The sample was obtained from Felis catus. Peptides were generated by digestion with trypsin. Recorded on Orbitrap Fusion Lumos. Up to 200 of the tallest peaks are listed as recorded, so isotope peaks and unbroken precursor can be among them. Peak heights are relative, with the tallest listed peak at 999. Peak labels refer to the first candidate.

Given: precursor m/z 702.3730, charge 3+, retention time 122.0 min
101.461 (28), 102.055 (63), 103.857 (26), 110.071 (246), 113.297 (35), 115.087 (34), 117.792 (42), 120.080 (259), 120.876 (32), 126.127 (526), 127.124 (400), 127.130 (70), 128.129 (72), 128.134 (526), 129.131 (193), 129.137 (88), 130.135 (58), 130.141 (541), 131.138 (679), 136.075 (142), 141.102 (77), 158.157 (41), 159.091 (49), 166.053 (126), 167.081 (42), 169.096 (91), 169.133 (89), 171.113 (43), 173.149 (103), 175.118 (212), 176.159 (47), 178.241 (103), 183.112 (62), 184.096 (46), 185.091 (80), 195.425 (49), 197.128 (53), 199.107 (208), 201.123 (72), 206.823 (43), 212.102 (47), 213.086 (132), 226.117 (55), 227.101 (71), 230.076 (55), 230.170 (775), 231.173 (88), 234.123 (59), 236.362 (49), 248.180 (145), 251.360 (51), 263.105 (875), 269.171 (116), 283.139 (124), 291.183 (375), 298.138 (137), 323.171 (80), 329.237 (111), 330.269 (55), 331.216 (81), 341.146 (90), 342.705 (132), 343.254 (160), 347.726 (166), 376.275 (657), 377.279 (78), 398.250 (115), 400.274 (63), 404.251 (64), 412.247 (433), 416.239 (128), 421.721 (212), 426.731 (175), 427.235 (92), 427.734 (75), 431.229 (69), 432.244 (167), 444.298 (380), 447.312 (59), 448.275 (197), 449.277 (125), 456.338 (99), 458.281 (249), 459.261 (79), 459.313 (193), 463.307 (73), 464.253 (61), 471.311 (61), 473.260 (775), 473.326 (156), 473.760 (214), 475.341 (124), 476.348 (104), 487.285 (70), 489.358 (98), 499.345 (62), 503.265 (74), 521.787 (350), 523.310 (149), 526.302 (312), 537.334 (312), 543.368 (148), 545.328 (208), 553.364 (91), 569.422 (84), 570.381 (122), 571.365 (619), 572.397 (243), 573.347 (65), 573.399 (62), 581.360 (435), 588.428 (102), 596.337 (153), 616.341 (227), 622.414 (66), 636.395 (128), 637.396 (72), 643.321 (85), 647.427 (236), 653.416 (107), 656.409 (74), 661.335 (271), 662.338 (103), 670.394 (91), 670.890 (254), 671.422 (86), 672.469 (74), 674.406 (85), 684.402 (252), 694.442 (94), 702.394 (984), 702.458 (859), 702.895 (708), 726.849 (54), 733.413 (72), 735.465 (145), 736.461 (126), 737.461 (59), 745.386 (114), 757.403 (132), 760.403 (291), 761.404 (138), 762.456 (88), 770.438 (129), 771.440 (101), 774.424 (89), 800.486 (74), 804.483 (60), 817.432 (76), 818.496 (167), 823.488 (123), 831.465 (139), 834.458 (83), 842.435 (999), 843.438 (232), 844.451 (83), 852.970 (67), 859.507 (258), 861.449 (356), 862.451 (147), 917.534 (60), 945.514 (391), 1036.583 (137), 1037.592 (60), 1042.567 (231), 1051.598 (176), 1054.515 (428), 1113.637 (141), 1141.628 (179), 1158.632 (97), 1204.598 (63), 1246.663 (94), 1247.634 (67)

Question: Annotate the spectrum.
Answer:
175.118 y1 +R
616.341 y6
745.386 y7 +E
842.435 y8 +P
421.721 y8++
1054.515 y10 +PD
331.216 b1 +[TMT6plex]-T
444.298 b2 +L
581.360 b3 +H
291.183 b3++
694.442 b4 +L
347.726 b4++
823.488 b5 +E
412.247 b5++
1051.598 b7 +LD
526.302 b7++
553.364 a3
102.055 immonium E
110.071 immonium H
230.170 whole tag
126.127 reporter ion
127.124 reporter ion
127.130 reporter ion
128.129 reporter ion
128.134 reporter ion
129.131 reporter ion
129.137 reporter ion
130.135 reporter ion
130.141 reporter ion
131.138 reporter ion
231.173 whole tag 13C
843.438 y8 13C

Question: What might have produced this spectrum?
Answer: [TMT6plex]-TLHLELDPDPEGDLGVR (99%)